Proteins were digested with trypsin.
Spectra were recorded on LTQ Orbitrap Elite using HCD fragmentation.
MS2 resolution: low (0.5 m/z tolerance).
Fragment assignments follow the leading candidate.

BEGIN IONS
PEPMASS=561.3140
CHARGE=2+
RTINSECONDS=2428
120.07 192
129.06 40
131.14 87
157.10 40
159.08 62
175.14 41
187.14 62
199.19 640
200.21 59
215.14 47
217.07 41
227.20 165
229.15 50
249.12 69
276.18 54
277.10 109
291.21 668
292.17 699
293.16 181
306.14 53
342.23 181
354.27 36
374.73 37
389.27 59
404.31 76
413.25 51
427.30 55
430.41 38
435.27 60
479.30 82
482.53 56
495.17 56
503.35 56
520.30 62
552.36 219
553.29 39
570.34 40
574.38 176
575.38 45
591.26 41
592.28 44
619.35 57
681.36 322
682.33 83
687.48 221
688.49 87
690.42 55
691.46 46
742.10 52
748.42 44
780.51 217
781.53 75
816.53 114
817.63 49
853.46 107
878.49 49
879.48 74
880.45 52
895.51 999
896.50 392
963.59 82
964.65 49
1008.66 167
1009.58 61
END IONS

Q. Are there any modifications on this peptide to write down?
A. No.

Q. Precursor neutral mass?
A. 1120.613 Da, which is the difference m/z − 1.00728 multiplied by 2.

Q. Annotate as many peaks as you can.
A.
y1 +R	175.14
y2 +T	276.18
y3 +L	389.27
y5 +EY	681.36
y6 +V	780.51
y7 +D	895.51
y8 +L	1008.66
b2 +LL	227.20
b3 +D	342.23
b5 +VE	570.34
y1-H2O	157.10
y7-NH3	878.49
a2	199.19
y5 M+1	682.33
y6 M+1	781.53
y7 M+1	896.50
y8 M+1	1009.58

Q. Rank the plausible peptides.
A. {"LLDVEYLTR": 0.99}

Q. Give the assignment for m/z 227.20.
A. m/z: 227.20 | Ion: b2 | Description: the first 2 residues (LL), charge 1+

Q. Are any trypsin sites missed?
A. None were missed.

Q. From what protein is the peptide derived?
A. Alpha-glucan phosphorylase (Ccel_2215, B8I4Q3, Ruminiclostridium cellulolyticum), residues 70 to 78.

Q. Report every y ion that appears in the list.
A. y1, y2, y3, y5, y6, y7 and y8.